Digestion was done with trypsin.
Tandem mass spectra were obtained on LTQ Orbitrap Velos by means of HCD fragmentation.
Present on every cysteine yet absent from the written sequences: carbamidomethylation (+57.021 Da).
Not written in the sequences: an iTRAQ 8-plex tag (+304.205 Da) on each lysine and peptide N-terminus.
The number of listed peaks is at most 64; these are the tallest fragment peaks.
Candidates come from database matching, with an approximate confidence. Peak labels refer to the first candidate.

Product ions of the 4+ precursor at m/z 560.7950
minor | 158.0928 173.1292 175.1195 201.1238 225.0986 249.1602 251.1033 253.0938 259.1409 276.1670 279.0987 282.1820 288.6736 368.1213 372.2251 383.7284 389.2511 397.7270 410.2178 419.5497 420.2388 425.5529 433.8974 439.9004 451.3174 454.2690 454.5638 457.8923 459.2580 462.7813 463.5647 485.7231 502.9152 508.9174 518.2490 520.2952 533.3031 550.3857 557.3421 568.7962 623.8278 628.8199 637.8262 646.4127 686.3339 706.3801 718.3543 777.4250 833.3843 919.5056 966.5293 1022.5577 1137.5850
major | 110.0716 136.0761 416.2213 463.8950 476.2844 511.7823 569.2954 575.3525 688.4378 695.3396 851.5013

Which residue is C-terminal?
R, arginine.

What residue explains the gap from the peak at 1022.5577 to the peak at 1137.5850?
The gap equals 115.0273 and corresponds to aspartate (D), which has a residue mass of 115.0269.

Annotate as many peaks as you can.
{"imm(H)": 110.07, "imm(Y)": 136.08, "y1-NH3+": 158.09, "internal SL-CO": 173.13, "y1+": 175.12, "internal SL": 201.12, "internal DH-CO": 225.10, "internal DY-CO": 251.10, "internal DH": 253.09, "y2-NH3+": 259.14, "y2+": 276.17, "internal DY": 279.10, "b2++": 288.67, "internal DDH": 368.12, "y3-NH3+": 372.23, "y3+": 389.25, "b4++": 397.73, "b1+": 420.24, "b8+++": 425.55, "b5++": 454.27, "y4-NH3+": 459.26, "b9+++": 463.90, "y4+": 476.28, "b6++": 511.78, "b10+++": 518.25, "y5-H2O+": 557.34, "b7++": 569.30, "y5+": 575.35, "b8-H2O++": 628.82, "b8++": 637.83, "b9-H2O++": 686.33, "y6+": 688.44, "b9++": 695.34, "b3-NH3+": 706.38, "b4-NH3+": 777.43, "y7+": 851.50, "y8+": 966.53, "b6+": 1022.56, "b7+": 1137.59}

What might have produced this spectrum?
DRFAIDDHDYLVSLTR
Probability correct: 99%

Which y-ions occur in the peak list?
y1, y2, y3, y4, y5, y6, y7 and y8.

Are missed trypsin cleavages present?
n = 1; after R2.